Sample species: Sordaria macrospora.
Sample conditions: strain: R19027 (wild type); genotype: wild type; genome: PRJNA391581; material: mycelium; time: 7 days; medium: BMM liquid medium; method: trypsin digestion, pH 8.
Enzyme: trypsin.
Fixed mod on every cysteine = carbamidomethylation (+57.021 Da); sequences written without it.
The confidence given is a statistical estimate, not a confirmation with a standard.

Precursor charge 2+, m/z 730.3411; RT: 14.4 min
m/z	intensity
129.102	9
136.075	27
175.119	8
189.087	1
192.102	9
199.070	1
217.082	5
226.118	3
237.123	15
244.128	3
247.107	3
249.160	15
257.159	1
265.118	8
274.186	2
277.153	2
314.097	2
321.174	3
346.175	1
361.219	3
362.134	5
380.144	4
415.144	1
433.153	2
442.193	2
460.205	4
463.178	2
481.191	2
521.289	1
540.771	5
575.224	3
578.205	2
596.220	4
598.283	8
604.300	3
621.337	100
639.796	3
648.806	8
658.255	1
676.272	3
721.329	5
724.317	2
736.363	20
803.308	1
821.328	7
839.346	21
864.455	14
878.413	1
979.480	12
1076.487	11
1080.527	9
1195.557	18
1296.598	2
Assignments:
175.119,y1
274.186,y2
361.219,y3
621.337,y5
736.363,y6
864.455,y7
979.480,y8
1080.527,y9
540.771,y9(2+)
1195.557,y10
598.283,y10(2+)
1296.598,y11
648.806,y11(2+)
265.118,b2
380.144,b3
481.191,b4
596.220,b5
724.317,b6
839.346,b7
257.159,y2-NH3
604.300,y5-NH3
639.796,y11-H2O(2+)
247.107,b2-H2O
362.134,b3-H2O
463.178,b4-H2O
578.205,b5-H2O
821.328,b7-H2O
237.123,a2
721.329,parent-H2O(2+)
189.087,internal TD-CO
199.070,internal TD-H2O
217.082,internal TD
244.128,internal DK
433.153,internal TDTD
460.205,internal DTDK
136.075,immonium Y
Candidate sequences:
1. YTDTDKDPYSVR - 99%
Mods: none | Calculated monoisotopic mass: 1458.6627 Da | Explained intensity: 83% | Bond coverage: 10 of 11 | Species: Sordaria macrospora | Precursor neutral mass: 1458.668 Da | Residues whose order the peaks leave open: P8-Y9